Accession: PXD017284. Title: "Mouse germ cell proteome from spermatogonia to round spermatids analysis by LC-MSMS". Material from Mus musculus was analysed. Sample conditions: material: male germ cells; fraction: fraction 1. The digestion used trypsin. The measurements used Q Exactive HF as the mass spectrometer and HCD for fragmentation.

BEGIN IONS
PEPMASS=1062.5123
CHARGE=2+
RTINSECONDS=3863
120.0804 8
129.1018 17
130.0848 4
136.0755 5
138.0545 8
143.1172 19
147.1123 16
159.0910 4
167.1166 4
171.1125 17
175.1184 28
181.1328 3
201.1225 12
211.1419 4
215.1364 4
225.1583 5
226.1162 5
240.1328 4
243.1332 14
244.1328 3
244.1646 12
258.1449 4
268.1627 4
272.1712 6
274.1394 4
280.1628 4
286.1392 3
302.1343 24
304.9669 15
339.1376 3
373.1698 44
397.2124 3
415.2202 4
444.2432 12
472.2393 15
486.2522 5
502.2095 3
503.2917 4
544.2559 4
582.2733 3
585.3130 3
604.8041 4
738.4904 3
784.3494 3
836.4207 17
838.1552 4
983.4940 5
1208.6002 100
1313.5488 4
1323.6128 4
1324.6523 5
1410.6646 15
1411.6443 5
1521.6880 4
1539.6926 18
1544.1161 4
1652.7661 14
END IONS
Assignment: AVSDVLESDPQFGFEEAKR (confidence 0.99)
PTMs: none
Elemental formula: C93H142N24O33
Precursor error: -3.3 ppm
Matched intensity: 68%
Bond coverage: 12 of 18
Protein's organism: Mus musculus
Measured neutral mass: 2123.010 Da
What each peak is: {"imm. F": 120.0804, "a2+": 143.1172, "b2+": 171.1125, "y1+": 175.1184, "int LE-CO": 215.1364, "int PQ": 226.1162, "b3-H2O+": 240.1328, "int LE": 243.1332, "b3+": 258.1449, "int VSD": 302.1343, "b4+": 373.1698, "int SDVL": 415.2202, "a5+": 444.2432, "b5+": 472.2393, "y4+": 503.2917, "b6+": 585.3130, "y10++": 604.8041, "y7+": 836.4207, "y8+": 983.4940, "y10+": 1208.6002, "y11+": 1323.6128, "y12+": 1410.6646, "y13-H2O+": 1521.6880, "y13+": 1539.6926, "y14+": 1652.7661}